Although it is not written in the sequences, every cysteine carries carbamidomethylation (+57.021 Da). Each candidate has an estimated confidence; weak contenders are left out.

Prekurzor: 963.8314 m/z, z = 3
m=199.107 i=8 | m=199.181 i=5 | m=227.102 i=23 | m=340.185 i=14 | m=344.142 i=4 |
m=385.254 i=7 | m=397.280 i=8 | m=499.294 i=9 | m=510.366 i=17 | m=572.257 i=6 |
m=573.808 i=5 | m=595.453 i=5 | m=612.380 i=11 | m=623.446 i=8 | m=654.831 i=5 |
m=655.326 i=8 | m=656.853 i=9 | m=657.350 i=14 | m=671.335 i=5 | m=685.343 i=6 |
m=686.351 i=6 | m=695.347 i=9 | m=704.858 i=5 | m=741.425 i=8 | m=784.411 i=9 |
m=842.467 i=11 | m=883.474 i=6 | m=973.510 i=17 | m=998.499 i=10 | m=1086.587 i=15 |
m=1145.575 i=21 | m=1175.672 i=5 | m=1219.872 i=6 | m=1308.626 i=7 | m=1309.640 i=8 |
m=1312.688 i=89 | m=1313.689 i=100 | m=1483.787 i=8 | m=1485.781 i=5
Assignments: {"int. PE-28": 199.11, "a2": 199.18, "int. PE": 227.10, "int. PEI": 340.19, "int. LDD": 344.14, "y3": 385.25, "y4": 499.29, "y5": 612.38, "y11^2": 656.85, "b6": 685.34, "y6": 741.43, "b7": 784.41, "y7": 842.47, "b8": 883.47, "y8": 973.51, "b9": 998.50, "y9": 1086.59, "b10": 1145.58, "b11": 1308.63, "b11 iso1": 1309.64, "y11": 1312.69, "y11 iso1": 1313.69}
Possible identities:
1) ILDDEVVVDFYVAVPEIMTELNPLR | firm
Error: -5.5 ppm | Backbone bonds with an ion: 14 of 24 | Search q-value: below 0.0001 | Stretches of unproven order: I1-V6, V12-V14, P15-E16, P23-R25

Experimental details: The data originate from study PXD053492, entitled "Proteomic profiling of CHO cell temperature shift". This sample is of Cricetulus griseus origin. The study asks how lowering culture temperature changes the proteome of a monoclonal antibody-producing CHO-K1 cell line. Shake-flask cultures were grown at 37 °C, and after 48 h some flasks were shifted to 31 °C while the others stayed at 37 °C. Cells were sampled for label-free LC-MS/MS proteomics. Conditions of this sample: strain: CHO-K1 (monoclonal antibody producing); material: cells; medium: SFM-II; treatment: temperature shift to 31 °C. Digestion enzyme: trypsin. Instrument: Orbitrap Eclipse (fragmentation by HCD).